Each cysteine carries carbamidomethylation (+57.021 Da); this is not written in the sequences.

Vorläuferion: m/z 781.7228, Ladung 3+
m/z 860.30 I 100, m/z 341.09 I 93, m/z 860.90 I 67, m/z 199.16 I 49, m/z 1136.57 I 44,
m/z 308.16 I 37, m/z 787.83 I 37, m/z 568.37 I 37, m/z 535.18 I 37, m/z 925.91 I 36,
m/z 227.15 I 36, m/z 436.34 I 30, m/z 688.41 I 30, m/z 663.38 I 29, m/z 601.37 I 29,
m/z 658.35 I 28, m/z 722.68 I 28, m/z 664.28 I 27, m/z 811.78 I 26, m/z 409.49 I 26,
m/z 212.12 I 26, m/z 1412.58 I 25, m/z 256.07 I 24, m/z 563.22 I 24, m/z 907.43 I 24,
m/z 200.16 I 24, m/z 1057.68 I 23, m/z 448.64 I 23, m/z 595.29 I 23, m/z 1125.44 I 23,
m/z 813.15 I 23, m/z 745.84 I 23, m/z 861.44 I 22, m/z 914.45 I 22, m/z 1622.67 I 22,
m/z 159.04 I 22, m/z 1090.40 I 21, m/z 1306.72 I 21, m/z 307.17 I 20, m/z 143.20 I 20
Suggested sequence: AVPENLPPLTADFAEDKEVCK 0.90
Theoretical neutral mass: 2342.1464 Da; Precursor mass error: +0.1 ppm; Share of listed intensity explained: 40%; Cleavages seen: 11 of 20; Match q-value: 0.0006; Termini: one end was not made by the enzyme; Order not shown by the fragments: V2-E4, P8-L9, T10-D12, F13-A14, E15-D16, E18-V19, C20-K21
What each peak is: 307.17 (y2), 535.18 (y4), 663.38 (y5), 907.43 (y7), 1125.44 (y9), 563.22 (y9++), 1412.58 (y12), 1622.67 (y14), 811.78 (y14++), 860.30 (y15++), 1136.57 (y20++), 199.16 (b4++), 256.07 (b5++), 914.45 (b9-NH3), 143.20 (a2), 1090.40 (b20-H2O++ or b20-NH3++)

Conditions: Protease used: trypsin. Fragmentation technique: HCD. Fragment tolerance: 0.5 m/z.